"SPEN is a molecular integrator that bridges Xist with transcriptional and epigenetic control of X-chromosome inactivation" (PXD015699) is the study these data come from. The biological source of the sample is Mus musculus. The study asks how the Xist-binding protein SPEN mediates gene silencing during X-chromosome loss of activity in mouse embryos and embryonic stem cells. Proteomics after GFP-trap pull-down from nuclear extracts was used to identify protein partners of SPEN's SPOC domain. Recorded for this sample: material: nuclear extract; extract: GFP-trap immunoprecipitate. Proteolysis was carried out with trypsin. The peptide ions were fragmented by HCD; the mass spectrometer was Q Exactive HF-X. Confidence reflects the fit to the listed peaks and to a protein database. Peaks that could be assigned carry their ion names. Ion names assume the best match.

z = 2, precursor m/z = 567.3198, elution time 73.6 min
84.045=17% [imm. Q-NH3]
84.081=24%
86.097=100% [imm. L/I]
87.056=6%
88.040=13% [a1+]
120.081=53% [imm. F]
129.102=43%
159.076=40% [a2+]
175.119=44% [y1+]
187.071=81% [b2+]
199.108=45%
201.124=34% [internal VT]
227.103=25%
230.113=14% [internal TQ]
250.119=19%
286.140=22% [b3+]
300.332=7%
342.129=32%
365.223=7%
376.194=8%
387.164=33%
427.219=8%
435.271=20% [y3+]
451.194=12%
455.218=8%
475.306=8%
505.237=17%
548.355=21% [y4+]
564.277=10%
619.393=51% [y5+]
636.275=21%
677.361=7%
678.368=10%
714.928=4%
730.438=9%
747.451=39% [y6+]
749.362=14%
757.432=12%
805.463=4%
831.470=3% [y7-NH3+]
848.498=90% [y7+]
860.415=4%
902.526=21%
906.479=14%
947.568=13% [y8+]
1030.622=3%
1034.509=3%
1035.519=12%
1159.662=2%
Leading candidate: DAVTQALFLR
How sure: 99%
Chemical formula: C51H84N14O15; Theoretical neutral mass: 1132.6241 Da; Mass error: +0.9 ppm; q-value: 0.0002; Protein match: WD repeat-containing protein 3 (Wdr3, Q8BHB4); Position in protein: 150-159; Neutral mass: 1132.625 Da